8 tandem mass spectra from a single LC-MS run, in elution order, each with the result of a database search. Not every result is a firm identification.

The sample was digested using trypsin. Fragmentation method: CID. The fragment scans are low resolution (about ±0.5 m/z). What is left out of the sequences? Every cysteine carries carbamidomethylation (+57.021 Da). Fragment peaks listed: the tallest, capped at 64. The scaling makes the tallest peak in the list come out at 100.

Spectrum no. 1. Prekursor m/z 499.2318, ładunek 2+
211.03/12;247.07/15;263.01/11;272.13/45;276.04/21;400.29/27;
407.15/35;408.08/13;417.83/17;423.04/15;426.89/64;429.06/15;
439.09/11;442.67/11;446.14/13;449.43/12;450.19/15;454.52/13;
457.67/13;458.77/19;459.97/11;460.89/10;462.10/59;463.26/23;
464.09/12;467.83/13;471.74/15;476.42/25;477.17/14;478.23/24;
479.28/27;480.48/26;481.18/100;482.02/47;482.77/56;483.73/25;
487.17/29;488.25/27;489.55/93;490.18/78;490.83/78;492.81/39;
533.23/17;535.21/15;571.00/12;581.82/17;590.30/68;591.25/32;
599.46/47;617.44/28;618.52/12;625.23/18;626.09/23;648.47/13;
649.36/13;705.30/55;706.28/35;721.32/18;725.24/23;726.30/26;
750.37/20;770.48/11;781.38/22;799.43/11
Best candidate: SGFDGAWTR at M+1
ID confidence: very strong, 99%
Next best: n/a
Labelled peaks: y2 (276.04) | b4 (407.15) | b4 isotope (408.08) | y7++ (426.89) | y3 (462.10) | y3 isotope (463.26) | p-H2O++ (489.55) | y4 (533.23) | b6 (535.21) | y5 (590.30) | y5 isotope (591.25) | y6 (705.30) | b7 (721.32)

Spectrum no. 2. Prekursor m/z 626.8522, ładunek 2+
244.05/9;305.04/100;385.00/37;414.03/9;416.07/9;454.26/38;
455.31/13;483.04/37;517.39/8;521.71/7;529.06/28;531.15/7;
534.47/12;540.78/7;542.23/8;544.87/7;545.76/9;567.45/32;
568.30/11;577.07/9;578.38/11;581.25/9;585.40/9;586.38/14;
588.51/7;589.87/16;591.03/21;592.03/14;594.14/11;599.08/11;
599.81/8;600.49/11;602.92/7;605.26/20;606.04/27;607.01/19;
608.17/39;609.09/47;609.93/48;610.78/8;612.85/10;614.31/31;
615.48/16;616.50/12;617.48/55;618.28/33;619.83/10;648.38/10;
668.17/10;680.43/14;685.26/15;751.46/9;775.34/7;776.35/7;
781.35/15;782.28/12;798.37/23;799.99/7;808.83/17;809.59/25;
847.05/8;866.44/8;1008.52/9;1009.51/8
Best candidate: ANAEDAILPLPK at M+1
ID confidence: very strong, 99%
Next best: n/a
Labelled peaks: y2 (244.05) | y4 (454.26) | y4 isotope (455.31) | y5 (567.45) | y5 isotope (568.30) | y11++ (591.03) | p-H2O++ (617.48) | b7-NH3 (668.17) | y6 (680.43) | b7 (685.26) | y7 (751.46) | b8-NH3 (781.35) | b8 (798.37) | y8 (866.44) | b10 (1008.52)

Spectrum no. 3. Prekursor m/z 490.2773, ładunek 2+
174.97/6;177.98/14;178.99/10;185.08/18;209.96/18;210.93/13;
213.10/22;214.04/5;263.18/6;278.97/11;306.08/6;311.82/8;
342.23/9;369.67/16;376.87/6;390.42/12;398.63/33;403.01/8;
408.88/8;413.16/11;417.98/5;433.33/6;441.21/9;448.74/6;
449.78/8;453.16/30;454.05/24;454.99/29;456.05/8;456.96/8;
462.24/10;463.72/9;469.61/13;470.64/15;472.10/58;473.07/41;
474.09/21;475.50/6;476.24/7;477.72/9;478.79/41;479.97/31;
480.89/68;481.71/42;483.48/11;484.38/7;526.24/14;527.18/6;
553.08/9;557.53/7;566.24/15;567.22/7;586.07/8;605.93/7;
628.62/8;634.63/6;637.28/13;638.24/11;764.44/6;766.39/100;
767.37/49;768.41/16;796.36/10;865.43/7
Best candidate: IVEALFMR at M+1
ID confidence: very strong, 99%
Next best: n/a
Labelled peaks: y1 (174.97) | a2 (185.08) | b2 (213.10) | y2 (306.08) | b3 (342.23) | b4 (413.16) | y7++ (433.33) | y3 (453.16) | p-H2O++ (480.89) | b5 (526.24) | b5 isotope (527.18) | y4 (566.24) | y4 isotope (567.22) | y5 (637.28) | y6 (766.39) | y6 isotope (767.37) | y7 (865.43)

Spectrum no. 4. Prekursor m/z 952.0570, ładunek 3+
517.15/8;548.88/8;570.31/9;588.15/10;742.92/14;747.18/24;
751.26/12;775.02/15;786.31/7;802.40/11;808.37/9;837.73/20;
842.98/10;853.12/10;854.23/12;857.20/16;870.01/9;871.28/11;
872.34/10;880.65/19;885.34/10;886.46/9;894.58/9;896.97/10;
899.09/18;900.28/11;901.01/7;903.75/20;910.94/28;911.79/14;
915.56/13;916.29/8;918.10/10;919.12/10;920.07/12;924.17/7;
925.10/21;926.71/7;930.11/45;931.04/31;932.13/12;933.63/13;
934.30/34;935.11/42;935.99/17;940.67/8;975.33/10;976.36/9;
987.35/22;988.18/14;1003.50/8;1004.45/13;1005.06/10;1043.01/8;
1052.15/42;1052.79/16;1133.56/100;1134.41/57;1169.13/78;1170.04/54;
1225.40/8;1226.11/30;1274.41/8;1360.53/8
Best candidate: GDACLAYEDPSAAHSAGGFYNDYDMR at M+1
ID confidence: strong, 90%
Next best: n/a
Labelled peaks: b5 (517.15) | b6-H2O (570.31) | b6 or y16+++ (588.15) | b7 (751.26) | y14++ (802.40) | b17++ or y15++ (837.73) | y24+++ (894.58) | y17++ (930.11) | y18++ (987.35) | y19++ (1052.15) | y20++ (1133.56) | y21++ (1169.13) | y22++ (1225.40) | b24++ (1274.41)

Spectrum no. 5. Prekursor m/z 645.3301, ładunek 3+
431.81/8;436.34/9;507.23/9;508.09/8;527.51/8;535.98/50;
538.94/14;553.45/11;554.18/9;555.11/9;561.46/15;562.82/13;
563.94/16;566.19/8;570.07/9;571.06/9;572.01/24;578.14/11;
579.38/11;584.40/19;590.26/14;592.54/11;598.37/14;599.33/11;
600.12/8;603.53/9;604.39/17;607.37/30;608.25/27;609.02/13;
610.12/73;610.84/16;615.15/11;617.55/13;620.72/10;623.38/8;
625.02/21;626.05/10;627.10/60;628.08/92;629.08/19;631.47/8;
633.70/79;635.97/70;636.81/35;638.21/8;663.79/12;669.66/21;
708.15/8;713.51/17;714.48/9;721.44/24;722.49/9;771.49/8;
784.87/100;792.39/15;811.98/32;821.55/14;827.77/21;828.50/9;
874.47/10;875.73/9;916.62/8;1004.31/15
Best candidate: FTLTTYTAN[Deamidated]GAAITATSTK
ID confidence: moderate, 80%
Next best: n/a
Labelled peaks: y4 (436.34) | y5 (507.23) | b10++ (535.98) | b11++ (572.01) | y6-H2O (590.26) | y13++ (604.39) | b12++ (607.37) | b13++ (663.79) | y7 (721.44) | y7 isotope (722.49) | y8 (792.39) | b7 (828.50)

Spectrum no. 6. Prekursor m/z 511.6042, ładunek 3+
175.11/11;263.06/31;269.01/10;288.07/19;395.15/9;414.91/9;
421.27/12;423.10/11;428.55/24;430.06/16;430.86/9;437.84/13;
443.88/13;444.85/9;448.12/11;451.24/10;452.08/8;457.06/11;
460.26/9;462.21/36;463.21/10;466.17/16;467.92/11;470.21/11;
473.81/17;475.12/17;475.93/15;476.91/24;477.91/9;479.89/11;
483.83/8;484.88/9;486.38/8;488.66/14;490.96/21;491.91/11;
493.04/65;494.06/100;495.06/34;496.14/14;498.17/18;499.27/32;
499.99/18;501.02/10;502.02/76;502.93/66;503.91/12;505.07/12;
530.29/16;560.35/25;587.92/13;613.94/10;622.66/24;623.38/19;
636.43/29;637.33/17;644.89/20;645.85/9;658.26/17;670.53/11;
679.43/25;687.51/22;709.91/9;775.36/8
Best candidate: SATGTVEEVQELIR at M+1
ID confidence: strong, 90%
Next best: n/a
Labelled peaks: y1 (175.11) | y2 (288.07) | b9++ (437.84) | y7++ (443.88) | b10-H2O++ (493.04) | b6-H2O or y8-H2O++ (499.27) | b10++ (502.02) | y4 (530.29) | y5 (658.26) | b13++ (679.43) | y12++ (687.51) | b8 (775.36)

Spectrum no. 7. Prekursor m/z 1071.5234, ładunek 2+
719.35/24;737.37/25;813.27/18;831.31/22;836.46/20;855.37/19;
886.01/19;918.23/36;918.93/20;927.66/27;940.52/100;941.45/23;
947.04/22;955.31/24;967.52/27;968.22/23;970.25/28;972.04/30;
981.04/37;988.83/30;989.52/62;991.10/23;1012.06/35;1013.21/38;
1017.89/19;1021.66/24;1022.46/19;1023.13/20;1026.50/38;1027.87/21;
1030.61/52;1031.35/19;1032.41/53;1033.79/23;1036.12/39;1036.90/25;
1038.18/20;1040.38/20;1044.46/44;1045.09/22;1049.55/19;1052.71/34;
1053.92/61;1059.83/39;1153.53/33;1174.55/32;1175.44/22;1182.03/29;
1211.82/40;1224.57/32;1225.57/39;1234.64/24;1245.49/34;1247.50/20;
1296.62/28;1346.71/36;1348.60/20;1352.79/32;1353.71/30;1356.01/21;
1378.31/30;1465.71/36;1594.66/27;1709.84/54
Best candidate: VYGLN[Deamidated]EIQAGEMVEFASGVK
ID confidence: very strong, 98%
Next best: n/a
Labelled peaks: y7-H2O (719.35) | y7 (737.37) | y8 (836.46) | y16++ (855.37) | y18++ (940.52) | y9 (967.52) | b9 (989.52) | y11 (1153.53) | y12 (1224.57) | y13 (1352.79) | y13 isotope (1353.71) | y14 (1465.71) | y15 (1594.66) | y16 (1709.84)

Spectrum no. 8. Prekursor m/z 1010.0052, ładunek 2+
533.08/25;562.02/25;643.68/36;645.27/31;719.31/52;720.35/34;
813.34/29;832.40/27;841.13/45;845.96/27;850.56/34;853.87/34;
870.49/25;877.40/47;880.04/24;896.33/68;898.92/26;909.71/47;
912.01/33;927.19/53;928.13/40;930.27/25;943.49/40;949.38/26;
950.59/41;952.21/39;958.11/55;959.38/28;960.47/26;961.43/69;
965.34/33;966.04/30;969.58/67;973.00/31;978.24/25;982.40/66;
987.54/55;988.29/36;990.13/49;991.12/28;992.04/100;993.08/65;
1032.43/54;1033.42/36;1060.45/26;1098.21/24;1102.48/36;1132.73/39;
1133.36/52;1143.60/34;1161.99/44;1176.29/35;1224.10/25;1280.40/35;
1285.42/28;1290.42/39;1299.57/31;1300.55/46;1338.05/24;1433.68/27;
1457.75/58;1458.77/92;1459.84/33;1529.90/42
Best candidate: M[Oxidation]NDIAPNLTSLIGEMVGAR at M+1
ID confidence: moderate, 70%
Next best: n/a
Labelled peaks: y5 or a5 (533.08) | y7 (719.31) | y8 (832.40) | y10 (1032.43) | y10 isotope (1033.42) | y11 (1133.36) | b12 (1299.57) | y14 (1457.75)